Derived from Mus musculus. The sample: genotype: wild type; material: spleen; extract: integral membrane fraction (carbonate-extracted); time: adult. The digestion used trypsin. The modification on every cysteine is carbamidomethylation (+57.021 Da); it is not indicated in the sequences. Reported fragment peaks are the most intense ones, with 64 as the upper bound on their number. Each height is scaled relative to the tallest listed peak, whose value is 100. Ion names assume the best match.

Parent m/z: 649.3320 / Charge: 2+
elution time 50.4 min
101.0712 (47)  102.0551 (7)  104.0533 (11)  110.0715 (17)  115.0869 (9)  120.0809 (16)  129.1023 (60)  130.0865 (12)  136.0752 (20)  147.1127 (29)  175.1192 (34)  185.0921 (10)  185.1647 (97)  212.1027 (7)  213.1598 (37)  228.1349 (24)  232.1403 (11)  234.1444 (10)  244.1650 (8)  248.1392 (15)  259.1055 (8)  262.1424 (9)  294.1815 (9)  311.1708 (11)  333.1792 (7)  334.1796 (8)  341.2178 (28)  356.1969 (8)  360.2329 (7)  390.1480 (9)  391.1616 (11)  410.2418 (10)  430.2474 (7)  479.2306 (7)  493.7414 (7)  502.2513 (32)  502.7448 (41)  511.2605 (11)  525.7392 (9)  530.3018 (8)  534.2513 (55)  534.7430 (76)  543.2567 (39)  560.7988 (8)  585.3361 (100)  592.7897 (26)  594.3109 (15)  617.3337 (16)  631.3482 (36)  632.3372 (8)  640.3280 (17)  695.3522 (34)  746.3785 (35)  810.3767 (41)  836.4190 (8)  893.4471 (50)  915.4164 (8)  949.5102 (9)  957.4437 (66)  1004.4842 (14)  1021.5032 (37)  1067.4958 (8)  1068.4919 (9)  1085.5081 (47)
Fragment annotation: 101.0712 (immonium Q); 104.0533 (immonium M); 120.0809 (immonium F); 175.1192 (y1); 185.1647 (a2); 213.1598 (b2); 228.1349 (internal VQ); 232.1403 (y2); 341.2178 (b3); 360.2329 (y3); 391.1616 (internal QFD); 479.2306 (y8++); 511.2605 (y9-CH4SO++); 530.3018 (y5-CH4SO); 534.2513 (y9-H2O++); 534.7430 (y9-NH3++); 543.2567 (y9++); 592.7897 (y10++); 617.3337 (p-CH4SO++); 631.3482 (y6-CH4SO); 640.3280 (p-H2O++); 695.3522 (y6); 746.3785 (y7-CH4SO); 810.3767 (y7); 893.4471 (y8-CH4SO); 957.4437 (y8); 1021.5032 (y9-CH4SO); 1067.4958 (y9-H2O); 1068.4919 (y9-H2O M+1); 1085.5081 (y9)
Peptide: LVQFDTSM[Oxidation]KGR
Certainty: 99%
Modifications: oxidation on M8
Calculated monoisotopic mass: 1296.6496 Da
Intensity explained: 63%
Cleavages seen: 8 of 10
Protein match: Mitochondrial amidoxime reducing component 2 (Mtarc2, Q922Q1)
Taxon: Mus musculus
Order not fixed by the main ion series: T6-M8